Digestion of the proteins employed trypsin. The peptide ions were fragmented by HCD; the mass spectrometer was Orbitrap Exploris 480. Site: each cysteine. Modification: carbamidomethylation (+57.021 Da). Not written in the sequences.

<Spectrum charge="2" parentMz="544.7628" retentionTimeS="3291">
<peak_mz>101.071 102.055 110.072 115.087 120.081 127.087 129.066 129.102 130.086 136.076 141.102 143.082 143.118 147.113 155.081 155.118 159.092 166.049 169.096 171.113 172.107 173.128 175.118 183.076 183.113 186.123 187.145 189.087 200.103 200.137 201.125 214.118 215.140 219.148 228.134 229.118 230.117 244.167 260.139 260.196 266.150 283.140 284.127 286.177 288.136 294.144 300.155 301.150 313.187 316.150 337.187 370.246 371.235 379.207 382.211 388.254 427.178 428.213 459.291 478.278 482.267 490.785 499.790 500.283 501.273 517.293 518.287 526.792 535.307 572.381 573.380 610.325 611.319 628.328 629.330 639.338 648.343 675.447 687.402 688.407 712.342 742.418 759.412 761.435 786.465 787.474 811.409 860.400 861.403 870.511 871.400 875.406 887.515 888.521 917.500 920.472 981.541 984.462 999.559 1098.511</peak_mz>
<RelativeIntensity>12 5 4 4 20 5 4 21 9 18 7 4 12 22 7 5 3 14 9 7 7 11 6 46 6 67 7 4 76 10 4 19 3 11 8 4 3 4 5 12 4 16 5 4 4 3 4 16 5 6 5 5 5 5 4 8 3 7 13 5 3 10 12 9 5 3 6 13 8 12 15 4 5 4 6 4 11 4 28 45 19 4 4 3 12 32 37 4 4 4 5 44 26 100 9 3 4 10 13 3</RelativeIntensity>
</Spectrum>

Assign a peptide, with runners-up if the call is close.
  NVYSM(+15.99)VGFR (0.99)

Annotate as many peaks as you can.
y1	175.12
y3	379.21
y4	478.28
y6	712.34
y7	875.41
b2	214.12
y6-CH4SO	648.34
y7-CH4SO	811.41
a2	186.12
imm F	120.08
imm Y	136.08
Likely co-fragmented peptide: AQTVDLAQIK (2+, m/z 543.81): y1 147.11, b2 200.10, y2 260.20, b3 301.15, y3 388.25, y4 459.29, b6 628.33, y6 687.40, y7 786.47, y8 887.52